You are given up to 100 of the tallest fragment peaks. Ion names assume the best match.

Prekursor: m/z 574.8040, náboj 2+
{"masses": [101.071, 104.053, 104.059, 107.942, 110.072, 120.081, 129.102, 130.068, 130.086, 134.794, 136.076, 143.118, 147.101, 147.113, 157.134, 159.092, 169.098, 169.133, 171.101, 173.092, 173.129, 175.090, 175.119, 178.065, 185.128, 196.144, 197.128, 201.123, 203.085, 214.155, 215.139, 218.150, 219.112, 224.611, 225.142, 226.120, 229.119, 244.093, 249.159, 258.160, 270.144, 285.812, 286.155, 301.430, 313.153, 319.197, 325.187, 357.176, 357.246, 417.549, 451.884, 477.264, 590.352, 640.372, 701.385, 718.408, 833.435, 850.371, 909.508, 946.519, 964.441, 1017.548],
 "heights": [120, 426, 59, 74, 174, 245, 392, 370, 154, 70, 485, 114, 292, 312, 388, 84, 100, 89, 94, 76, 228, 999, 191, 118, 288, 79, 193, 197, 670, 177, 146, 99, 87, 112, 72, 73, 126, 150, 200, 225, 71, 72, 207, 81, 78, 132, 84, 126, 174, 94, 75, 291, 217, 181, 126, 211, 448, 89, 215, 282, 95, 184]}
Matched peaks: y1 +K 147.113 | y2 +A 218.150 | y3 +T 319.197 | y5 +SA 477.264 | y6 +I 590.352 | y7 +Q 718.408 | y8 +D 833.435 | y9 +L 946.519 | y10 +A 1017.548 | b2 +MA 203.085 | y1-H2O 129.102 | y1-NH3 130.086 | y2-NH3 201.123 | y7-NH3 701.385 | a2 175.090 | internal LDQ 357.176 | imm Q 101.071 | imm M 104.053
Candidate: MALDQISATAK, probability 99%
Modifications: none
Mass error: +2.4 ppm
Cleavages seen: 9 of 10
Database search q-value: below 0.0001
Observed mass: 1147.593 Da

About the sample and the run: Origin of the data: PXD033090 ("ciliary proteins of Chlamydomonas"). Sample from Chlamydomonas reinhardtii. Sample conditions: strain: 21gr (CC-1690, mt+); genotype: wild type; material: cilia. Protease: trypsin. MS/MS on Q Exactive HF, fragmentation by HCD.